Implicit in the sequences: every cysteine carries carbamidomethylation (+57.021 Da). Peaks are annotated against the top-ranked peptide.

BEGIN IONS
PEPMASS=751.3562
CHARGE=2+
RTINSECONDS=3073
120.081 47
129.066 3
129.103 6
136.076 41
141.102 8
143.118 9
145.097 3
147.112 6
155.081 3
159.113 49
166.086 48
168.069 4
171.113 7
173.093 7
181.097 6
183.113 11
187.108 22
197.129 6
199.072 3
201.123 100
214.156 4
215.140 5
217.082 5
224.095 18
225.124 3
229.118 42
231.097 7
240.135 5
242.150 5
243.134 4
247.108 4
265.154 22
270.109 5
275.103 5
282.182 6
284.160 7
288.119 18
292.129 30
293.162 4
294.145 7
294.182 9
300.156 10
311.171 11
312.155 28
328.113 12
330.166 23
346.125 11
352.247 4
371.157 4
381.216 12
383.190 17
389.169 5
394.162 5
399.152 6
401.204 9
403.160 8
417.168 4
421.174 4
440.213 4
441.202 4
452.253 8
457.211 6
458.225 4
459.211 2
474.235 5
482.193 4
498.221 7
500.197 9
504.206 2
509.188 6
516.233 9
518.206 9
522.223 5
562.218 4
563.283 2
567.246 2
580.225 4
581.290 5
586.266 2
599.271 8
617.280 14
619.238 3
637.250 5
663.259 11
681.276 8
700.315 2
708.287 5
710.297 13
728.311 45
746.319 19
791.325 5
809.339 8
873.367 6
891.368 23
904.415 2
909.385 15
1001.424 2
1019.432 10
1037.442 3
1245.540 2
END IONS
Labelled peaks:
120.081 → imm. F
136.076 → imm. Y
145.097 → int TA-CO
155.081 → int TA-H2O
159.113 → int SV-CO
166.086 → y1
173.093 → int TA
187.108 → int SV
197.129 → int LT-H2O
199.072 → int DT-H2O
201.123 → a2
214.156 → int QI-CO
215.140 → int LT
217.082 → int DT
229.118 → b2
231.097 → int TE
242.150 → int QI
265.154 → y2
270.109 → int TAD-H2O
288.119 → int TAD
292.129 → int YQ
312.155 → b3-H2O
328.113 → int DTE-H2O
330.166 → b3
346.125 → int DTE
383.190 → b4-H2O
389.169 → int TADT
394.162 → int TEY
401.204 → b4
403.160 → int EYQ-H2O
421.174 → int EYQ
498.221 → b5-H2O
509.188 → int DTEY
516.233 → b5
522.223 → int TEYQ
599.271 → b6-H2O
617.280 → b6
728.311 → b7-H2O
746.319 → b7
891.368 → b8-H2O
909.385 → b8
1019.432 → b9-H2O
1037.442 → b9
Rank 1: DLTADTEYQISVF [almost certain]
Mods: none
Molecular formula: C67H100N14O25
Theoretical neutral mass: 1500.6984 Da
Cleavages seen: 10 of 12
From protein: Collagen alpha-1(XII) chain (Col12a1, Q60847)
Location: 393-405
Species: Mus musculus
Termini: one end was not made by the enzyme
Order not shown by the fragments: D1-L2, I10-S11

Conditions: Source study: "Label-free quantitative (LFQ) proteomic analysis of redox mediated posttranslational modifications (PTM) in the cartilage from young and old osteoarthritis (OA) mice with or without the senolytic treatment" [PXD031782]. The sample was obtained from Mus musculus. The study asks whether intra-articular senolytic treatment (UBX0101, a p53/MDM2 interaction inhibitor) changes oxidative post-translational modifications (advanced glycation and lipoxidation end products) and protein abundance in knee joint cartilage of young and aged mice with surgically induced osteoarthritis. Young (10 week) and aged (19 month) male mice received anterior cruciate ligament transection and then vehicle or UBX0101 injections, and cartilage proteins were analysed by label-free proteomics. Peptides were generated by digestion with trypsin. Data acquired on Q Exactive HF.